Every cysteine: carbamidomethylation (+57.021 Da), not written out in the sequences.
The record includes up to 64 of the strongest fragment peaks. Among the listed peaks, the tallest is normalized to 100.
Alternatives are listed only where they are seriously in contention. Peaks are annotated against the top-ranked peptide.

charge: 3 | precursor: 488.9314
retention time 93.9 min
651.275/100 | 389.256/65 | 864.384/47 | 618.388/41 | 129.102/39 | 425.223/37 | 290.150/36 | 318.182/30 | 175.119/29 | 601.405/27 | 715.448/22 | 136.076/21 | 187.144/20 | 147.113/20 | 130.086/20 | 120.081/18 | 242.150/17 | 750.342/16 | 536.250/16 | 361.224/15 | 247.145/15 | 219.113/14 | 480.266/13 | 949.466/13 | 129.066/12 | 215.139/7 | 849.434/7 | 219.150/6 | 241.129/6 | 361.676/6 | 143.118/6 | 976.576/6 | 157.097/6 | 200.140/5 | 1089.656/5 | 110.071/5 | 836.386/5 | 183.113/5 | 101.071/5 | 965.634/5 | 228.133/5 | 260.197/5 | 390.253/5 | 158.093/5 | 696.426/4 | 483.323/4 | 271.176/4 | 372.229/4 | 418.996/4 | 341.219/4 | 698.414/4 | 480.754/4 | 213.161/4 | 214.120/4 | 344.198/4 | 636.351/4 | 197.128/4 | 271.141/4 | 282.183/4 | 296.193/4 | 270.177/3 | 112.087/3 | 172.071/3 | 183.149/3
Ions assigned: 175.12 = y1 +R, 389.26 = y3 +TI, 601.41 = y5 +LV, 715.45 = y6 +N, 536.25 = b4, 651.28 = b5 +D, 750.34 = b6 +V, 864.38 = b7 +N, 158.09 = y1-NH3, 271.18 = y2-NH3, 372.23 = y3-NH3, 241.13 = b2-NH3, 836.39 = a7, 187.14 = internal TI-CO, 197.13 = internal TI-H2O, 200.14 = internal NL-CO, 213.16 = internal LV, 214.12 = internal VN, 215.14 = internal TI, 228.13 = internal NL, 112.09 = Imm-R-NH3, 136.08 = Imm-Y
Peptide: TRYDDVNLVTIR (confidence 99%)
Molecular formula: C63H105N19O21
Precursor mass error: -0.6 ppm
Matched intensity: 47%
Observed mass: 1463.772 Da
Stretches of unproven order: T1-D4, L8-V9, T10-I11

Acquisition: Proteins were subjected to digestion with trypsin. Which instrument? Q Exactive.